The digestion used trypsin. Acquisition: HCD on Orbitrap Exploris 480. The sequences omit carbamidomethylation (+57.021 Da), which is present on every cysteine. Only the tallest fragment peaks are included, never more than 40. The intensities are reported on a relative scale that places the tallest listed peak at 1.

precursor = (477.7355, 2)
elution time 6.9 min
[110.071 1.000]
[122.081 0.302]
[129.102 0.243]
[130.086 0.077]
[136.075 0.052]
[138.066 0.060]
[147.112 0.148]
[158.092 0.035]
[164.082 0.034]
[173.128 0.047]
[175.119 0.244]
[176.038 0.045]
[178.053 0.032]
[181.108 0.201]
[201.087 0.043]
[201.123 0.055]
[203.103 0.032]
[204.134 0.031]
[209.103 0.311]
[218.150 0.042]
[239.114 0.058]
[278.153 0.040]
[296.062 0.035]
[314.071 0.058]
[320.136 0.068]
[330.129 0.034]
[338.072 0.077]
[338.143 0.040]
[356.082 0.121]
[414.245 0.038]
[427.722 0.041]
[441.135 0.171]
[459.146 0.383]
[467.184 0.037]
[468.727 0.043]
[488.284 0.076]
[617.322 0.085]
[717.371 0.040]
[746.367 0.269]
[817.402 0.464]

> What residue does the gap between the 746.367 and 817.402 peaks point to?
Observed 71.035, residue mass 71.037, matched to alanine (A).

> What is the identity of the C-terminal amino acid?
Arginine, written R.

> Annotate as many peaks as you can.
175.119: y1 | 488.284: y4 | 617.322: y5 | 746.367: y6 | 817.402: y7 | 209.103: b2 | 338.143: b3 | 467.184: b4 | 158.092: y1-17 | 320.136: b3-18 | 181.108: a2 | 468.727: precursor-18^2 | 201.087: internal AE | 330.129: internal AEE | 110.071: imm H

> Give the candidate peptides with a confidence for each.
{"HAEEIAER": "99%"}